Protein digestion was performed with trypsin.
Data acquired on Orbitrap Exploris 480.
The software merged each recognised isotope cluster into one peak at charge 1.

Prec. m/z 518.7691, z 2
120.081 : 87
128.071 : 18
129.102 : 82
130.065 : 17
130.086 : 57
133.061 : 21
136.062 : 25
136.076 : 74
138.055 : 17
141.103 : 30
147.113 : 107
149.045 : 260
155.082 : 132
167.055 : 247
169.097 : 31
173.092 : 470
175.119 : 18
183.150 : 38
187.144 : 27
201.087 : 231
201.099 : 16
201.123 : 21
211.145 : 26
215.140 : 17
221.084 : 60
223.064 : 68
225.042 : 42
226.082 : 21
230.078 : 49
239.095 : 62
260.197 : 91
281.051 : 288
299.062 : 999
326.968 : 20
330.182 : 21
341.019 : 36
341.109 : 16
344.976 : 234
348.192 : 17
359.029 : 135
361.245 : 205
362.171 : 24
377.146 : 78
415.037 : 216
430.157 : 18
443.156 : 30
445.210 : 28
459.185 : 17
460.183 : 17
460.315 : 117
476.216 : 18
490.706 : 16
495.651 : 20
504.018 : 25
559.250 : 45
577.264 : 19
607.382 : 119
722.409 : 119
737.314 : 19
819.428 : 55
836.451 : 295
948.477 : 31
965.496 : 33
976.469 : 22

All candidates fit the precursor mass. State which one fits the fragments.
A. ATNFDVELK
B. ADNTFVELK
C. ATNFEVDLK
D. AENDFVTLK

D, which is AENDFVTLK. A count of matched b and y ions gives 4 for A, 3 for B, 4 for C and 10 for D.

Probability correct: 99%
Peak assignments:
mz,ion
120.081,immonium F
129.102,y(1)-H2O
130.086,y(1)-NH3
147.113,y(1)
173.092,a(2)
201.087,b(2)
260.197,y(2)
330.182,internal FVT-H2O
348.192,internal FVT
361.245,y(3)
362.171,internal DFV
377.146,internal NDF
430.157,b(4)
460.315,y(4)
476.216,internal NDFV
607.382,y(5)
722.409,y(6)
819.428,y(7)-NH3
836.451,y(7)
948.477,y(8)-NH3
965.496,y(8)